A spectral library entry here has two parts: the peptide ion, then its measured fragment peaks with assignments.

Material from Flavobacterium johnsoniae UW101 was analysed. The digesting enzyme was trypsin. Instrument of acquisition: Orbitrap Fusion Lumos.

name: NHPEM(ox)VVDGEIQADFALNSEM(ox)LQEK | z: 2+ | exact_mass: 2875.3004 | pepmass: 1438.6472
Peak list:
(178.219 10)  (224.113 9)(a2)  (227.101 10)(internal-PE)  (235.081 57)(b2-NH3)  (252.108 100)(b2)
(310.139 17)  (349.161 8)(b3)  (364.116 8)(internal-SEM(ox))  (374.136 38)(internal-PEM(ox))  (386.201 18)(y3-H2O)
(387.186 19)(y3-NH3)  (404.212 17)(y3)  (409.207 14)  (445.209 9)  (473.204 38)(internal-PEM(ox)V)
(478.203 14)(b4)  (508.274 8)  (517.296 23)(y4)  (544.275 12)  (561.239 8)(b5-CH4SO)
(572.272 16)(internal-PEM(ox)VV)  (600.334 19)(y5-CH4SO)  (623.301 18)  (625.237 18)(b5)  (660.307 13)(b6-CH4SO)
(664.329 19)(y5)  (687.298 32)(internal-PEM(ox)VVD)  (696.312 8)(a6)  (704.367 12)  (724.304 21)(b6)
(759.372 10)(b7-CH4SO)  (793.372 11)(y6)  (806.345 9)(b7-NH3)  (809.360 9)  (816.406 22)(y7-CH4SO)
(823.372 16)(b7)  (873.359 10)  (874.398 23)(b8-CH4SO)  (880.401 17)(y7)  (930.449 29)(y8-CH4SO)
(938.399 16)(b8)  (994.448 18)(y8)  (1043.532 16)(y9-CH4SO)  (1060.462 14)(b10-CH4SO)  (1107.527 12)(y9)
(1114.575 8)(y10-CH4SO)  (1124.456 19)(b10)  (1173.542 12)(b11-CH4SO)  (1178.566 12)(y10)  (1236.566 9)
(1237.546 9)(b11)  (1261.634 21)(y11-CH4SO)  (1281.602 8)  (1301.603 11)(b12-CH4SO)  (1325.644 12)(y11)
(1365.616 13)(b12)  (1374.664 10)  (1407.652 9)  (1436.605 8)  (1447.695 16)(y13-CH4SO)
(1512.696 10)  (1575.756 8)(y14-CH4SO)  (1689.840 8)  (1874.902 10)(y17-CH4SO)
Certainty: very high

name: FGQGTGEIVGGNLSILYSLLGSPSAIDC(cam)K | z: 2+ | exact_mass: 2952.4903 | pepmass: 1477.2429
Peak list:
(157.396 3)  (160.621 3)  (162.081 3)  (178.220 6)  (187.070 5)(internal-GE)
(203.704 3)  (256.128 6)(internal-PSA)  (300.154 5)(internal-GEI)  (307.142 39)(y2)  (309.117 5)
(327.128 7)  (333.154 4)(b3)  (341.216 5)  (344.156 4)(internal-GQGT)  (399.220 4)(internal-GEIV)
(413.233 3)  (422.168 25)(y3)  (441.243 5)  (453.450 3)  (456.173 4)
(473.208 5)(b5-H2O)  (477.269 4)(internal-SILY)  (484.238 11)(internal-PSAID)  (510.265 3)  (530.229 5)(b6-H2O)
(535.252 17)(y4)  (606.289 16)(y5)  (642.250 5)  (659.275 12)(b7-H2O)  (660.269 4)
(677.283 6)(b7)  (693.320 6)(y6)  (713.382 4)  (723.367 4)  (745.350 8)
(762.379 7)(a8)  (772.361 16)(b8-H2O)  (790.372 100)(b8)  (814.474 6)  (853.411 4)
(871.427 8)(b9-H2O)  (877.406 26)(y8)  (889.442 5)(b9)  (916.417 6)(y9-H2O)  (920.523 4)
(934.425 44)(y9)  (989.872 4)  (1047.508 24)(y10)  (1160.591 9)(y11)  (1230.603 6)(b13)
(1247.620 20)(y12)  (1327.621 4)  (1410.688 11)(y13)  (1523.770 10)(y14)  (1524.768 10)(y14 isotope)
(1758.544 4)  (1910.976 4)
Certainty: very high